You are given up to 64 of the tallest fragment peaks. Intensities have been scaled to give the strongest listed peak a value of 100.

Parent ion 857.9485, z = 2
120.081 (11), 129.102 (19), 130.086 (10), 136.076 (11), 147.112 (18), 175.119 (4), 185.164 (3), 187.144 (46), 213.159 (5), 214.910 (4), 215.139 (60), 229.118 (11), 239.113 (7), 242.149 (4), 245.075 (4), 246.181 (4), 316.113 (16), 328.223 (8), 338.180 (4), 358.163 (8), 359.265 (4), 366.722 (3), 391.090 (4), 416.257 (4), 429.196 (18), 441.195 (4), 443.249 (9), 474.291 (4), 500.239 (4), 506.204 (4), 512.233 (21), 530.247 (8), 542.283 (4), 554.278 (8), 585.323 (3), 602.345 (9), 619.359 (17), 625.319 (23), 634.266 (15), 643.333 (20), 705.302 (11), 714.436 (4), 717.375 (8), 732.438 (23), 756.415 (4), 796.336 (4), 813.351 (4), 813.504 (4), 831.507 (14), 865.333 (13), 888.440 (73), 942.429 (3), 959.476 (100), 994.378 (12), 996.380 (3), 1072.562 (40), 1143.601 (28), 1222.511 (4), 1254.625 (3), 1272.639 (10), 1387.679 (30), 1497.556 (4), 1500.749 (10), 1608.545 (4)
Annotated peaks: {"147.112": "y1", "246.181": "y2", "359.265": "y3", "474.291": "y4", "602.345": "y5", "717.375": "y6", "888.440": "y8", "959.476": "y9", "1072.562": "y10", "1143.601": "y11", "1272.639": "y12", "1387.679": "y13", "1500.749": "y14", "215.139": "b2", "328.223": "b3", "443.249": "b4", "643.333": "b6", "756.415": "b7", "129.102": "y1-18", "130.086": "y1-17", "585.323": "y5-17", "1254.625": "y12-18", "554.278": "b5-18", "625.319": "b6-18", "187.144": "a2", "185.164": "LV-28 internal", "213.159": "LV internal", "229.118": "ID internal", "242.149": "IAG internal", "245.075": "DE internal", "316.113": "DEA internal", "358.163": "IDE internal", "429.196": "IDEA internal"}
ID: TLIDEAIAGNDQDLVK, near certain
Modifications: none | Formula: C73H123N19O28 | Precursor mass error: +2.3 ppm | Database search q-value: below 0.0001 | Protein's organism: Nasonia vitripennis | Precursor neutral mass: 1713.882 Da
Probable second peptide in the scan: HTVPALLVLQDC(+57.02)DIEC(+57.02)AGADDEK [z=3] - b2 239.113, b3 338.180, y4 506.204, b6 619.359, y6 634.266, y7 705.302, b7 732.438, b8 831.507, y8 865.333, y9 994.378

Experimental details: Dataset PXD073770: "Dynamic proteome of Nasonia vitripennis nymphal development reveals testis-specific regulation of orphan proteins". The sample material stems from Nasonia vitripennis. For digestion, trypsin was used. Instrument of acquisition: Q Exactive HF.